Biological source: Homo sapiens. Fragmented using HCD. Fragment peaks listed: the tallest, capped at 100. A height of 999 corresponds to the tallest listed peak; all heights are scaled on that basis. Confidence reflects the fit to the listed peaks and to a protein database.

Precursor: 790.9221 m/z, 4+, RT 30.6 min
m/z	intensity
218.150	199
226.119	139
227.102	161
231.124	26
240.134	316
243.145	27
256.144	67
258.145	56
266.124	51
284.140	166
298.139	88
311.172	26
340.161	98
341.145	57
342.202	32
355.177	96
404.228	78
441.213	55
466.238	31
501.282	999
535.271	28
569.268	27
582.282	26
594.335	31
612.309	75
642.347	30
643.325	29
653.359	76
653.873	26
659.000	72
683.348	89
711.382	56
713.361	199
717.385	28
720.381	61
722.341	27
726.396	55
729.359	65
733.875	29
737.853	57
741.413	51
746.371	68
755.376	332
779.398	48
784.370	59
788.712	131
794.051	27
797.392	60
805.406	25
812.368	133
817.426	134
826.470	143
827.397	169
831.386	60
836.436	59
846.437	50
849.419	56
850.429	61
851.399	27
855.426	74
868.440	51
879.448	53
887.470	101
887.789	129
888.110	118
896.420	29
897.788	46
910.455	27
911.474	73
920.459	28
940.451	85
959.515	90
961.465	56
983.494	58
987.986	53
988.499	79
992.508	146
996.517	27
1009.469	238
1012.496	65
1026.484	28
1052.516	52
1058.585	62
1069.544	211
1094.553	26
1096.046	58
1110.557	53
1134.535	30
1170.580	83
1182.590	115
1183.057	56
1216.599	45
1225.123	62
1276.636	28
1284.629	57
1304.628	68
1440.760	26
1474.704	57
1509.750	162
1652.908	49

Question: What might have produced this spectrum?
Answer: LVEKGDVAFVKHQTVPQNTGGKNPDPWAK - 0.99

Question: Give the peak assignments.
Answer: y2 at 218.150 | int(PQ) at 226.119 | int(EK-18) at 240.134 | int(KN) at 243.145 | int(PW-28) at 256.144 | int(EK) at 258.145 | int(HQ) at 266.124 | int(PW) at 284.140 | int(PQN) at 340.161 | b3 at 342.202 | int(PWA) at 355.177 | y3 at 404.228 | int(HQTV) at 466.238 | y4 at 501.282 | y10^2 at 535.271 | b6 at 642.347 | b12-18^2 at 653.359 | b12-17^2 at 653.873 | y18^3 at 659.000 | y6 at 713.361 | b13-18^2 at 717.385 | b13^2 at 726.396 | b7 at 741.413 | y14-18^2 at 746.371 | y14^2 at 755.376 | b15^2 at 826.470 | y7 at 827.397 | y16-18^2 at 846.437 | y16^2 at 855.426 | b25^3 at 887.470 | y25^3 at 897.788 | y17-18^2 at 910.455 | b9 at 959.515 | y27^3 at 983.494 | y18^2 at 987.986 | y10-17 at 1052.516 | b10 at 1058.585 | y10 at 1069.544 | y11 at 1170.580 | y12 at 1284.629 | y14 at 1509.750

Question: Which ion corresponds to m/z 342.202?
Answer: The signal at m/z 342.202 is annotated b3: the first 3 residues (LVE), charge 1+.

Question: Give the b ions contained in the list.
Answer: b3, b6, b7, b9, b10, b13, b15 and b25.

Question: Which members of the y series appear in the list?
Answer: y2, y3, y4, y6, y7, y10, y11, y12, y14, y16, y18, y25 and y27.